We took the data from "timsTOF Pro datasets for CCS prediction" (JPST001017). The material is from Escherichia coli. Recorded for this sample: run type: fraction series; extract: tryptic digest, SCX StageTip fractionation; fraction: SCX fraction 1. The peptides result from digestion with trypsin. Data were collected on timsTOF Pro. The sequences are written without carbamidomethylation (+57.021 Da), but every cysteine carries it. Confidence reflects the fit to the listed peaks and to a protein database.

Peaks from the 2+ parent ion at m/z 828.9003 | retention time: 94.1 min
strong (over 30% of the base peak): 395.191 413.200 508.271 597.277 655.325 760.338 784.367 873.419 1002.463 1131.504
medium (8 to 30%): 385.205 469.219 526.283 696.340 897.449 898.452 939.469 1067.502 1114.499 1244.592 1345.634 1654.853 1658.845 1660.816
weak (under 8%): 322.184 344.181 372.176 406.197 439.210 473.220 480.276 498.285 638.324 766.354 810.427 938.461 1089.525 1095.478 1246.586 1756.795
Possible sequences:
* [Gln->pyro-Glu]-QSLTLEELYQM[Oxidation]FR: 99%
Modified residues: cyclisation to pyroglutamate on the N-terminus and oxidation on M11; Elemental formula: C74H113N17O24S; Calculated monoisotopic mass: 1655.7865 Da; Bond coverage: 9 of 12; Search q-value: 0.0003; Neutral mass: 1655.786 Da; Stretches of unproven order: Q1-L3, F12-R13
Annotated peaks: [(322.184, "y2"), (344.181, "int TLE"), (372.176, "int LEE"), (385.205, "a4"), (395.191, "b4-H2O"), (413.200, "b4"), (469.219, "y3"), (473.220, "int TLEE"), (498.285, "a5"), (508.271, "b5-H2O"), (526.283, "b5"), (597.277, "y4"), (655.325, "b6"), (696.340, "y5-CH4SO"), (760.338, "y5"), (766.354, "b7-H2O"), (784.367, "b7"), (873.419, "y6"), (897.449, "b8"), (938.461, "y7-CH4SO"), (1002.463, "y7"), (1067.502, "y8-CH4SO"), (1131.504, "y8"), (1244.592, "y9"), (1345.634, "y10")]